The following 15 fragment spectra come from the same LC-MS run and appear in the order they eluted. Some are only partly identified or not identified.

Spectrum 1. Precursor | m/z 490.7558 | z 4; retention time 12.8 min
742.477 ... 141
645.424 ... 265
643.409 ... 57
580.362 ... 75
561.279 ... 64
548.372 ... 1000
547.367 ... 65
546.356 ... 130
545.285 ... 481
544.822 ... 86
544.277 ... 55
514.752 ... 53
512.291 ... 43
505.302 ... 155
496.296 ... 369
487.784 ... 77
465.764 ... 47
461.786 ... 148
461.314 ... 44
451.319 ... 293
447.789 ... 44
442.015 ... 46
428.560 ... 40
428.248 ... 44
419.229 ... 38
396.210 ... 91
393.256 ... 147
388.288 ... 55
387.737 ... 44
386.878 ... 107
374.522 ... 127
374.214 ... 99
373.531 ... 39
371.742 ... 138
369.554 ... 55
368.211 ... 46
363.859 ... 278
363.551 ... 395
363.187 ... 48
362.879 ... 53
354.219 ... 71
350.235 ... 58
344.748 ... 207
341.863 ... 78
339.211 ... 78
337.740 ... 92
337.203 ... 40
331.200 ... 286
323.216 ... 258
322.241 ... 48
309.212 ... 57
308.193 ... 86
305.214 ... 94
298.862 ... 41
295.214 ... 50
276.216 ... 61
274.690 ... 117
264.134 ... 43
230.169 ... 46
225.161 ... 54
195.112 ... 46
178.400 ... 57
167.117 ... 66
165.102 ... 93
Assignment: no peptide assigned

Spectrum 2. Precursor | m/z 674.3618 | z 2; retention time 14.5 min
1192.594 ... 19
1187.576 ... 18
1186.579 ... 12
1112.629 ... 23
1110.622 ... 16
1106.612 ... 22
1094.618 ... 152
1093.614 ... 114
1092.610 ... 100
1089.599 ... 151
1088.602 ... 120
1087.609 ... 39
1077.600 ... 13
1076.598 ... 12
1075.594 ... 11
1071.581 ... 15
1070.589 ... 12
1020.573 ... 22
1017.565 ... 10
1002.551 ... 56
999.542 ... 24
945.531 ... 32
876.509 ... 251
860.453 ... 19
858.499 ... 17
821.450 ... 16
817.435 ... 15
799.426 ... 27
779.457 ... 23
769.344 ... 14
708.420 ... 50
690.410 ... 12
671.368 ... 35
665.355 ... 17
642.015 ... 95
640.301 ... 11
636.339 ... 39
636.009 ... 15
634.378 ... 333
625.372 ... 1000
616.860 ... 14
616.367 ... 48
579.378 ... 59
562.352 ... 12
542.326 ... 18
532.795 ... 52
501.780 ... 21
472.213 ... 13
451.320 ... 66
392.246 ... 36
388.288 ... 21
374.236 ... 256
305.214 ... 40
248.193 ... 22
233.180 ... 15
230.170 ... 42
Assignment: (tmtpro)-S(ph)PPGSSK(tmtpro)
Conf.: 70%
Competing matches: -
Peak labels:
- 451.320: y1
- 779.457: y5
- 876.509: y6
- 472.213: b1
- 858.499: y6-18
- 799.426: b6-98
- 665.355: p-18^2
- 305.214: intact tag

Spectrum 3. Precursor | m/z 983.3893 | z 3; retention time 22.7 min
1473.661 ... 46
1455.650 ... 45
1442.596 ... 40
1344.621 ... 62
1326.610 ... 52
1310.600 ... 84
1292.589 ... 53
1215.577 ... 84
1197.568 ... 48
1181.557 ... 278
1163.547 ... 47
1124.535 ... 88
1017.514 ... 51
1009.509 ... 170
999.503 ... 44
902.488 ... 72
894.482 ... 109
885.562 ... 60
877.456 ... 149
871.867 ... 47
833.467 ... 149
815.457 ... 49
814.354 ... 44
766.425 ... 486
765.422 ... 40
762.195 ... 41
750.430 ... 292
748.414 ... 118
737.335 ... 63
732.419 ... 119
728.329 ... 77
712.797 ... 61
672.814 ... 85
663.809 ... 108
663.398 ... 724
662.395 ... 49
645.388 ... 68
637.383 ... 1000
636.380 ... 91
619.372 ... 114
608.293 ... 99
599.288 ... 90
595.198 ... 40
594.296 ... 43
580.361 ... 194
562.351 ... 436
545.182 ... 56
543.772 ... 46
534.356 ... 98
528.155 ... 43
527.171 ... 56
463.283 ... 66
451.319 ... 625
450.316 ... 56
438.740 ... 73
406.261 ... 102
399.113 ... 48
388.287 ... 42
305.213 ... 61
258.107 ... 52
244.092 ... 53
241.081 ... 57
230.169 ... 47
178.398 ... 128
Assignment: not identified

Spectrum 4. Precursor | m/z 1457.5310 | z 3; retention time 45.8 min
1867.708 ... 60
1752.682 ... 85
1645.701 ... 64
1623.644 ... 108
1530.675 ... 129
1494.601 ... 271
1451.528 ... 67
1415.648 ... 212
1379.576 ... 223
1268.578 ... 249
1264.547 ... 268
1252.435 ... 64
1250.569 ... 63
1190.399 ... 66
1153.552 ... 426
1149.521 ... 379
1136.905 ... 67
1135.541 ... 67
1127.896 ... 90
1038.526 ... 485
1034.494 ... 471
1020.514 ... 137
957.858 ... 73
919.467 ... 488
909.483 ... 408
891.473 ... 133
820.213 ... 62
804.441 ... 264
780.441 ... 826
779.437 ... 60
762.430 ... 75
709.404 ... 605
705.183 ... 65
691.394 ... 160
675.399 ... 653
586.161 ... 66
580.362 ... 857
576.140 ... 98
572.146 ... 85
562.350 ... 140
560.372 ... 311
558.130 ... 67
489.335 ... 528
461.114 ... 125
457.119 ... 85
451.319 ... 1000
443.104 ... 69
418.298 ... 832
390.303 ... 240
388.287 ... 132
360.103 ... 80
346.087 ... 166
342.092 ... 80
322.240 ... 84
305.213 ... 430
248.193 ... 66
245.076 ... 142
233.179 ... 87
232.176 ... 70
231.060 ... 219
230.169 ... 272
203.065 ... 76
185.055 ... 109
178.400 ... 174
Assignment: unknown

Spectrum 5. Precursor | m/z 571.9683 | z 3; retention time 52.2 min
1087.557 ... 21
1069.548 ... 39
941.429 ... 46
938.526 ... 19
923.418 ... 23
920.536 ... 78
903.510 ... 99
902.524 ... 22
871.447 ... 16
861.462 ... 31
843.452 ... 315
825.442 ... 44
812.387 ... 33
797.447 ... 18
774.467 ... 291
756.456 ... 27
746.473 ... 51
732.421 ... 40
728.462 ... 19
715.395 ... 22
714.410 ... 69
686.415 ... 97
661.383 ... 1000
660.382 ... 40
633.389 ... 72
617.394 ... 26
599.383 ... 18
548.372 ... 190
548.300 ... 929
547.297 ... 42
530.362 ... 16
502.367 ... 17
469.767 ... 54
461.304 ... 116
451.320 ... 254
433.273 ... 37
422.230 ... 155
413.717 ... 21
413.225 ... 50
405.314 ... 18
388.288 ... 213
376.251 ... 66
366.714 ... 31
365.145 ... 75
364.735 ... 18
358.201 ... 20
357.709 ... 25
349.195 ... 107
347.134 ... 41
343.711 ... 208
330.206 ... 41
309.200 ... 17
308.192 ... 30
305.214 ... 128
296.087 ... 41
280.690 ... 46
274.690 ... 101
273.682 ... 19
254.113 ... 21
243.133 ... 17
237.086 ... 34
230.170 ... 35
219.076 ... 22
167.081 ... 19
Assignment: none found

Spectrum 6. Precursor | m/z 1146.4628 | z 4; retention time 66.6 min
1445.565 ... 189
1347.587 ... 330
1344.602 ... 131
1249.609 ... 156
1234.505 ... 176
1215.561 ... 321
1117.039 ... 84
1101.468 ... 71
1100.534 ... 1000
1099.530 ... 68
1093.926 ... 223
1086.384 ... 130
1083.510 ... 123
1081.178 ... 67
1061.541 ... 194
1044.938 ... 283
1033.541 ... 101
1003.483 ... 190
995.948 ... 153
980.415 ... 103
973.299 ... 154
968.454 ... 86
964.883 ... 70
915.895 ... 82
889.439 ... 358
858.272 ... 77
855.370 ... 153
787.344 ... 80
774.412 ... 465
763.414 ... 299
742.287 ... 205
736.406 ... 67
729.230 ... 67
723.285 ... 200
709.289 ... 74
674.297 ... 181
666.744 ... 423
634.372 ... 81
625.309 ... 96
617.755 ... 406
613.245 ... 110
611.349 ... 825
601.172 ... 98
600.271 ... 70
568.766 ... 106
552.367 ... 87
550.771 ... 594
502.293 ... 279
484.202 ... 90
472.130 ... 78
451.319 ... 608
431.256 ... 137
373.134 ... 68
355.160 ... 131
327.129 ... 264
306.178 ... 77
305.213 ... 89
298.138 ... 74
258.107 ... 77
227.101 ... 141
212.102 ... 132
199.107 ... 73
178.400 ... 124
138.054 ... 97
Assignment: not identified

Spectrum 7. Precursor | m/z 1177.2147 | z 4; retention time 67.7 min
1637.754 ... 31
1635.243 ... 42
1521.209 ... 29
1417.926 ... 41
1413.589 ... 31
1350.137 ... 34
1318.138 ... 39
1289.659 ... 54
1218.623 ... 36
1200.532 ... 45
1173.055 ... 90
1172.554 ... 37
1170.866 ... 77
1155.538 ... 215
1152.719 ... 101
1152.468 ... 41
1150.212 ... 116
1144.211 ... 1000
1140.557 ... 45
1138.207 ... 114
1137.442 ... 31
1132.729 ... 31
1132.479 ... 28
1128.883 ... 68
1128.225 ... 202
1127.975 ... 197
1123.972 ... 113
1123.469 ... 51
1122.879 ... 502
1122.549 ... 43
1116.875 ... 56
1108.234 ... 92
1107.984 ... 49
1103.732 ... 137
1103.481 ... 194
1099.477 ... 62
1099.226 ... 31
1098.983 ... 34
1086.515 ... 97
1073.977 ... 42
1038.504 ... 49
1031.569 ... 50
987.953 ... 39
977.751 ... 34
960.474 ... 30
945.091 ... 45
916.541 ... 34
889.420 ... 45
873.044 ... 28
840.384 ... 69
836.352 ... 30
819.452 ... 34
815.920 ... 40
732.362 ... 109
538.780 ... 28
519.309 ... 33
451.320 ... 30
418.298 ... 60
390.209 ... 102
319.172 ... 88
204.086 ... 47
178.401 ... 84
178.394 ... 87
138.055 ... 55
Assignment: not identified

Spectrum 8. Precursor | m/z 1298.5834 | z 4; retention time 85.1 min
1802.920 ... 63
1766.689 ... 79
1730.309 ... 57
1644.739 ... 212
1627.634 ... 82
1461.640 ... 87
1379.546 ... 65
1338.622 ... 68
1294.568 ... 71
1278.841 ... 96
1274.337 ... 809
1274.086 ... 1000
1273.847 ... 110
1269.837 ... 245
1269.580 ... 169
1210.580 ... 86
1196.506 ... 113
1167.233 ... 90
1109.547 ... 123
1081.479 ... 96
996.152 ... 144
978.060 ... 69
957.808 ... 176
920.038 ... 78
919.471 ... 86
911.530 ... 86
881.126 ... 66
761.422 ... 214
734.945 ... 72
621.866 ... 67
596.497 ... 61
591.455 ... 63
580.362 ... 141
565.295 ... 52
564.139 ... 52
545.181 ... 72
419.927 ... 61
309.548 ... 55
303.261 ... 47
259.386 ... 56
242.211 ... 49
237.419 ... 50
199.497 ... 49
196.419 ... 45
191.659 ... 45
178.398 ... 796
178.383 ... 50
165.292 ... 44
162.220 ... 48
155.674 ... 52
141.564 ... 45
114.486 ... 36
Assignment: none found

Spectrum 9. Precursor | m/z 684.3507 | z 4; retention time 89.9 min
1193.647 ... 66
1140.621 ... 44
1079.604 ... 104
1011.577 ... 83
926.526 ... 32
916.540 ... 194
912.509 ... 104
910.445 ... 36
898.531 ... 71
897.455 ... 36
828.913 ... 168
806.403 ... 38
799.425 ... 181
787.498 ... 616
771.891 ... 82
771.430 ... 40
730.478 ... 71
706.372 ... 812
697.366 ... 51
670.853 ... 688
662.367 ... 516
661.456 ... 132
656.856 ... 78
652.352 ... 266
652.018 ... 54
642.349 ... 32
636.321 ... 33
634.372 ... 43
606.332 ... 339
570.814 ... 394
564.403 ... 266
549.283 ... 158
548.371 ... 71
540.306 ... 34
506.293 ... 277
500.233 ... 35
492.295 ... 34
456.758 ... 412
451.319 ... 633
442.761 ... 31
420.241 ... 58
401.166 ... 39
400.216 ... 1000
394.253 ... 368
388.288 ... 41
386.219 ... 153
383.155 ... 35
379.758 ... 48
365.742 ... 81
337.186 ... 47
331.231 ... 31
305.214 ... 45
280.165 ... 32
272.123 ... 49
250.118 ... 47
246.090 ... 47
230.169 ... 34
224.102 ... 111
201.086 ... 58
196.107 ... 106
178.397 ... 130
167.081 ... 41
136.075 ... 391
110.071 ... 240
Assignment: none found

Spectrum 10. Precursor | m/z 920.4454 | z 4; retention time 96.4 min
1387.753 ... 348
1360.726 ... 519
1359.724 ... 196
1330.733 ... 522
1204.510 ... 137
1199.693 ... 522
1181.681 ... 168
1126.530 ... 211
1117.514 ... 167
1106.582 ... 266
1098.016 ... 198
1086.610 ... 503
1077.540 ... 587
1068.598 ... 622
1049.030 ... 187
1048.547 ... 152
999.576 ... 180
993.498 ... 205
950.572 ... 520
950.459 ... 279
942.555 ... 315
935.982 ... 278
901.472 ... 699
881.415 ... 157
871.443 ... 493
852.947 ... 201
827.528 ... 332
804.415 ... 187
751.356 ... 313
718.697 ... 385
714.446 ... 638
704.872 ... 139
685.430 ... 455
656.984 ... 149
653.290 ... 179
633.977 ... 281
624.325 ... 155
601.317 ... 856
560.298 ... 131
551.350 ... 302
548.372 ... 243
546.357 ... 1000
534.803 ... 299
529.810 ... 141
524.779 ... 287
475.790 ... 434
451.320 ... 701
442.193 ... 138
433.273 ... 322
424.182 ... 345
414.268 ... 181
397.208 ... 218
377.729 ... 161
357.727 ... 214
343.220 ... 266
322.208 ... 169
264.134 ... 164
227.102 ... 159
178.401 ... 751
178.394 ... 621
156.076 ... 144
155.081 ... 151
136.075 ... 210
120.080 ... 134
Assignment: unidentified

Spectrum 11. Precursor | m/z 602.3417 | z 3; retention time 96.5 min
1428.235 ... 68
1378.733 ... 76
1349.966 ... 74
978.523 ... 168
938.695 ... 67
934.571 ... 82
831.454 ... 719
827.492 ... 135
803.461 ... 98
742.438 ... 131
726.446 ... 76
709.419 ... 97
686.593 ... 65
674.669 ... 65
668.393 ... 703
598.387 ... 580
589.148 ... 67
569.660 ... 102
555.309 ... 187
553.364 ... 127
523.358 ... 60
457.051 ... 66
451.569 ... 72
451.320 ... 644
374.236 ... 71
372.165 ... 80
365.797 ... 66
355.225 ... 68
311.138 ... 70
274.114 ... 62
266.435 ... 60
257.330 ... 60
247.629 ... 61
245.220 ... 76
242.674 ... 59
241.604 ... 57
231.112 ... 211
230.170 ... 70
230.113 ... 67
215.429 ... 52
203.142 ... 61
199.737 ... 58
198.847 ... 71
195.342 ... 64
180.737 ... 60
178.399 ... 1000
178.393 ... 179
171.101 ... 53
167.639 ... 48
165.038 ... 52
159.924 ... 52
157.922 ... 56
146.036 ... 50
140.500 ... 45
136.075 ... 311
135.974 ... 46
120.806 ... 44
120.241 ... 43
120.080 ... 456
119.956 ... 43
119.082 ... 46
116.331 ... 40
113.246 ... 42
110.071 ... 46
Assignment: (tmtpro)-SYLYFTQFK(tmtpro)
Conf.: 99%
Competing matches: -
Peak labels:
- 451.320: y1
- 598.387: y2
- 726.446: y3
- 827.492: y4
- 555.309: b2
- 668.393: b3
- 831.454: b4
- 978.523: b5
- 709.419: y3-17
- 803.461: a4
- 230.113: internal-TQ
- 311.138: internal-YF
- 120.080: Imm-F
- 136.075: Imm-Y

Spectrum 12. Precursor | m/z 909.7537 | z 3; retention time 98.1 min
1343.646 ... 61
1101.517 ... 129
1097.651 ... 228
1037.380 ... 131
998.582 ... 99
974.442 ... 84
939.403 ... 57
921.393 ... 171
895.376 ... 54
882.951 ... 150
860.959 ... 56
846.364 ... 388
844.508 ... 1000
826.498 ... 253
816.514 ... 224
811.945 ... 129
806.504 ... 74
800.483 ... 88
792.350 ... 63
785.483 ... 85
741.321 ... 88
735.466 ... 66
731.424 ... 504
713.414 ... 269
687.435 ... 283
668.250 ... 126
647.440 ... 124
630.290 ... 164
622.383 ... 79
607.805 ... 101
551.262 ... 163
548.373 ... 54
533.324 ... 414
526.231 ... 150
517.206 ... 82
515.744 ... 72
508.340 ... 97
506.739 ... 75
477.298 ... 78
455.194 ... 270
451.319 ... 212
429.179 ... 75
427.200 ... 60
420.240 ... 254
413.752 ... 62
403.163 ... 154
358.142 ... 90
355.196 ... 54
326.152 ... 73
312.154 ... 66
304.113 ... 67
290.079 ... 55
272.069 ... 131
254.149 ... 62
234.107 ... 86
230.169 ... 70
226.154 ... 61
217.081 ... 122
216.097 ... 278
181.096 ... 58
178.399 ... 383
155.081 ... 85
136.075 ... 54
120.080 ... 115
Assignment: unassigned

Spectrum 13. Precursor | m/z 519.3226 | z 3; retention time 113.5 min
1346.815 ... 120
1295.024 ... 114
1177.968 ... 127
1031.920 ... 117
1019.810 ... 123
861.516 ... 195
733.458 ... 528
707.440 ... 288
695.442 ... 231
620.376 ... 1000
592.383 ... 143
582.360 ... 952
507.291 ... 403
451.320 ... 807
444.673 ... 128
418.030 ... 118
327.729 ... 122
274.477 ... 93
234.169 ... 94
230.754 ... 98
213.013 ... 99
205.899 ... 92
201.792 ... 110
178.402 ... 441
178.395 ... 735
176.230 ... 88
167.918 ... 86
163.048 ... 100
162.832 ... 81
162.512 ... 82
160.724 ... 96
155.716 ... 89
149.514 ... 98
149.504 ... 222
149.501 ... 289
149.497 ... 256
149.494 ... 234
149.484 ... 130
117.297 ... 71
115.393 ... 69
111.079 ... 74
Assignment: (tmtpro)-MAILQIMK(tmtpro)
Conf.: 95%
Competing matches: -
Peak labels:
- 451.320: y1
- 582.360: y2
- 695.442: y3
- 507.291: b2
- 620.376: b3
- 733.458: b4
- 861.516: b5
- 592.383: a3

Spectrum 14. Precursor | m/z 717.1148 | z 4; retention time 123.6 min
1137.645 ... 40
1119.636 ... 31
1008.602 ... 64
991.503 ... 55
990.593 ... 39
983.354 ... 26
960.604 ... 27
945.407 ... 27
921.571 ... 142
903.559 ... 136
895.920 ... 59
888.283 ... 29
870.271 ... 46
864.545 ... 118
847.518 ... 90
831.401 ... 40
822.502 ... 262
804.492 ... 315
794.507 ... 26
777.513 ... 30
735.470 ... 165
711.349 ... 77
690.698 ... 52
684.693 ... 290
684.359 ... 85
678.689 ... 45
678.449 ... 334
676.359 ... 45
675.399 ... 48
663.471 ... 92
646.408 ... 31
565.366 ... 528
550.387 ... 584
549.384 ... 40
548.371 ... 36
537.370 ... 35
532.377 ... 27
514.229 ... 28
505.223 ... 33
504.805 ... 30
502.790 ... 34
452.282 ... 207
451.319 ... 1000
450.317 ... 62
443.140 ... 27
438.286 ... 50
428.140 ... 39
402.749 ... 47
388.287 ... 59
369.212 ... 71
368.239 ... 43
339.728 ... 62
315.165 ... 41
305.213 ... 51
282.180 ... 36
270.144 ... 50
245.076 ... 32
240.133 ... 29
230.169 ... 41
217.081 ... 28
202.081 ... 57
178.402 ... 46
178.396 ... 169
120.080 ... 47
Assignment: unknown

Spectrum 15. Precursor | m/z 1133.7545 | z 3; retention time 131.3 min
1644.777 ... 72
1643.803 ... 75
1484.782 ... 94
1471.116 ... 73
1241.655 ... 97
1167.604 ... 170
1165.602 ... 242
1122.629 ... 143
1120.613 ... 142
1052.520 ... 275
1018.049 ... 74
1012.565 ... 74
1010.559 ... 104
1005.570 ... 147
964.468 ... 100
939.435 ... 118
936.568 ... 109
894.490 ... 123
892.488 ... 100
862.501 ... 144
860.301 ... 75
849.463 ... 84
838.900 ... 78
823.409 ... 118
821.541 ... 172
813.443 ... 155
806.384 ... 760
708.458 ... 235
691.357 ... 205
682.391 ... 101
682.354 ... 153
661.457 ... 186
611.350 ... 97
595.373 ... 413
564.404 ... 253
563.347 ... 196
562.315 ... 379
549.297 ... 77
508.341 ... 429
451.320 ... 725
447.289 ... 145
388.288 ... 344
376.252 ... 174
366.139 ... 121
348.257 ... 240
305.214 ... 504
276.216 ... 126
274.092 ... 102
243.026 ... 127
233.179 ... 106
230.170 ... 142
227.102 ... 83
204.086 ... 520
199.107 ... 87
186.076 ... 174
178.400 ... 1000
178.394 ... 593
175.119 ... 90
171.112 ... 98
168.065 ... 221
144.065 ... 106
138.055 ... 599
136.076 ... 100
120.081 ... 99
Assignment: unidentified

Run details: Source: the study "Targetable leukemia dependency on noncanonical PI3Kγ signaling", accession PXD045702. The sample was prepared from Homo sapiens. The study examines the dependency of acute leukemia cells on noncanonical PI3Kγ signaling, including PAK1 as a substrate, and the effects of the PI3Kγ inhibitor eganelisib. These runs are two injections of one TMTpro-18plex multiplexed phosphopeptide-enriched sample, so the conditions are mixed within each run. Conditions of this sample: extract: phosphopeptide enrichment (Fe-NTA). The digesting enzyme was trypsin. Recorded with HCD fragmentation (instrument: Orbitrap Fusion Lumos).